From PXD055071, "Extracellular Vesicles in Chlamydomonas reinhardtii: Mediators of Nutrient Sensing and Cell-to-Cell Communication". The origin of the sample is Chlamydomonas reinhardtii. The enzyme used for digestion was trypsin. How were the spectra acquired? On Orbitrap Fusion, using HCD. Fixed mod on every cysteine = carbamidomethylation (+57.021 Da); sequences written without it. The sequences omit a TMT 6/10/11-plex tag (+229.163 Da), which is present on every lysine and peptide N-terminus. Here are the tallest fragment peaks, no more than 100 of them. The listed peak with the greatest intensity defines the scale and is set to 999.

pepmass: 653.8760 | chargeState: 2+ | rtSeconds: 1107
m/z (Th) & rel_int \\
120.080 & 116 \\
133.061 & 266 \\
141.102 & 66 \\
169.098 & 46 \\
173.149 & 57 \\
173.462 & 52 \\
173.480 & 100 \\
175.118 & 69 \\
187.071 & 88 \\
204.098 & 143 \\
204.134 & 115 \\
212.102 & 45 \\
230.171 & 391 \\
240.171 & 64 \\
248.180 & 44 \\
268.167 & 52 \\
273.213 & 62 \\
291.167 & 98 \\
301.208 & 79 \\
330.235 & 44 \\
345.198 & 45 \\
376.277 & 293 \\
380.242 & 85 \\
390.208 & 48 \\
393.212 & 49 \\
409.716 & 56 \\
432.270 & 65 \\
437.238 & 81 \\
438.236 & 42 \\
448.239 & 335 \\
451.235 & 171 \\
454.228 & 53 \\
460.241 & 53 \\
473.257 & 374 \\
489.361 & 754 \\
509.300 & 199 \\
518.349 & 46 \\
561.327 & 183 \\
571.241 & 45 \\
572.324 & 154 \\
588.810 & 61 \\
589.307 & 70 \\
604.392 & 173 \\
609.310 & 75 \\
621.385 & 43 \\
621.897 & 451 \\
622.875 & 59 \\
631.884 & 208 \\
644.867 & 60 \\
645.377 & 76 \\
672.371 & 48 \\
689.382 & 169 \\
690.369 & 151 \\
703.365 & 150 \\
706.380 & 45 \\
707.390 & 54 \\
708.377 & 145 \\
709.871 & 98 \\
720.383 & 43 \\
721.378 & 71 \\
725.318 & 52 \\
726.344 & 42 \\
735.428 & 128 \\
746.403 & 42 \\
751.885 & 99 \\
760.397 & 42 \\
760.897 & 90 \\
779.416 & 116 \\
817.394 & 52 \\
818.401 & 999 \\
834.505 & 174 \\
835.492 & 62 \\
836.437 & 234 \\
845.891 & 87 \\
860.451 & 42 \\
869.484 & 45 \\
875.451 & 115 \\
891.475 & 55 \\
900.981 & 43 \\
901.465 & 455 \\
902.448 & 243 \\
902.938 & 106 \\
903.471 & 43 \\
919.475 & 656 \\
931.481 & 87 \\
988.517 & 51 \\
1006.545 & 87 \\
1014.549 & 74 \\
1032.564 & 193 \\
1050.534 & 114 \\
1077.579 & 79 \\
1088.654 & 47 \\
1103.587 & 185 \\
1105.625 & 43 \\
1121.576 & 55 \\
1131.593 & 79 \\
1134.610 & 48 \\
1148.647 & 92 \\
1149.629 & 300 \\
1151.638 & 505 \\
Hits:
1. AGDVMN(deam)IK (firm, 99%)
Mods: deamidation on N6
Formula: C51[13C]8H101N11[15N]2O17S
Monoisotopic mass: 1305.7368 Da
Error: +0.5 ppm
Measured neutral mass: 1305.737 Da
Peaks accounted for: 230.171 intact tag; 273.213 a1; 301.208 b1; 330.235 a2; 376.277 y1; 473.257 b3; 489.361 y2; 572.324 b4; 604.392 y3; 644.867 p-H2O++; 703.365 b5; 735.428 y4; 818.401 b6; 834.505 y5; 931.481 b7; 1006.545 y7